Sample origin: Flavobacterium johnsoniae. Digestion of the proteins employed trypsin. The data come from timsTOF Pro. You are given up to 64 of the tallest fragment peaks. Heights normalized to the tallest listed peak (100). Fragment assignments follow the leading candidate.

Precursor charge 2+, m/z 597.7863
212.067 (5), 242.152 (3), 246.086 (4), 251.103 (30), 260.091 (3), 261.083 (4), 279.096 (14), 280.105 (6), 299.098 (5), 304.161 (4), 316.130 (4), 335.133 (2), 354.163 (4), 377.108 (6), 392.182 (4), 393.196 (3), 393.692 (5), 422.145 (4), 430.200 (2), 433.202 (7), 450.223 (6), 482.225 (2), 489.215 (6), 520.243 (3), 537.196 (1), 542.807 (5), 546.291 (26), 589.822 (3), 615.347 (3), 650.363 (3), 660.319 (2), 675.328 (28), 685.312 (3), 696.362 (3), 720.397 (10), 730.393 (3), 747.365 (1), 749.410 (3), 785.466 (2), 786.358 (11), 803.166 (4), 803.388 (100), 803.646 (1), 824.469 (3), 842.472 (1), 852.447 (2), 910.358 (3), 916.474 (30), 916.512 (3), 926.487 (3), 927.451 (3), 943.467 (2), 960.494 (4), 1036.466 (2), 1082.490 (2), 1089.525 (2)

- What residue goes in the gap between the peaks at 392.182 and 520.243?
  The distance between the peaks is 128.061, which fits the residue mass of glutamine (Q), 128.059.

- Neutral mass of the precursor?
  1193.558 Da, found by subtracting 1.00728 from the m/z and multiplying the difference by 2.

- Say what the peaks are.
  304.161 [y2] | 433.202 [y3] | 546.291 [y4] | 675.328 [y5] | 803.388 [y6] | 916.474 [y7] | 279.096 [b2] | 392.182 [b3] | 520.243 [b4] | 786.358 [y6-NH3] | 393.196 [y6-H2O²⁺] | 450.223 [y7-NH3²⁺] | 261.083 [b2-H2O] | 251.103 [a2] | 242.152 [int IQ]

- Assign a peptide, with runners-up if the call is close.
  DYIQEIEER
Probability correct: 0.99

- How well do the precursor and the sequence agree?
  Calculation gives m/z 597.7855, hence an error of +1.4 ppm.

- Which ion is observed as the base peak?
  The ion y6 accounts for m/z 803.388: the last 6 residues (QEIEER), charge 1+.

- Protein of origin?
  Aconitate hydratase (BKM63_10900, A0A1J7BU63), residues 6 to 14 (not unique: other genes encoding it, 1).